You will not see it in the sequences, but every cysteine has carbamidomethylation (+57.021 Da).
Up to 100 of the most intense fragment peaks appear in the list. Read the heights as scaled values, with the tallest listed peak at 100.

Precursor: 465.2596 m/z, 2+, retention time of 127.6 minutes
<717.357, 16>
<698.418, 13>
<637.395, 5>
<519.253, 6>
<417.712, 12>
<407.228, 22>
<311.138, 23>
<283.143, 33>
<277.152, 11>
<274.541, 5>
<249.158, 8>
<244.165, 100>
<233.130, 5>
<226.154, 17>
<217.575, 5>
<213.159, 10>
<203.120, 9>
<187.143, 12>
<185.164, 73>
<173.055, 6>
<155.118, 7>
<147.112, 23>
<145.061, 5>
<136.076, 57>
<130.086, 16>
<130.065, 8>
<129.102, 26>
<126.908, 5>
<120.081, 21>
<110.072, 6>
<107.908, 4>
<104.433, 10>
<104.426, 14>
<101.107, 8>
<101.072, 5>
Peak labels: 101.107 [imm K], 120.081 [imm F], 129.102 [y1-H2O+], 130.086 [y1-NH3+], 136.076 [imm Y], 147.112 [y1+], 185.164 [a2+], 213.159 [b2+], 226.154 [y2-H2O+], 244.165 [y2+], 249.158 [IY-CO internal], 277.152 [IY internal], 283.143 [YF-CO internal], 311.138 [YF internal], 407.228 [y3+], 717.357 [y5+]
Proposed peptide: VIYFYPK
Confidence: fairly confident, 85%
Competing matches: VLYFYPK, doubtful, 10%
Mass alone cannot separate the I and L versions.
Elemental formula: C49H68N8O10
Bonds covered: 4 of 6
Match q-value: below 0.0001
Order not fixed by the main ion series: V1-I2, Y3-F4

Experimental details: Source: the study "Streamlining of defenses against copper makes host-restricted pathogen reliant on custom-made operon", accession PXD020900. Organism: Bordetella bronchiseptica. Sample conditions: material: cells; medium: Stainer-Scholte medium. The digestion used trypsin. Mass spectrometer used: Q Exactive.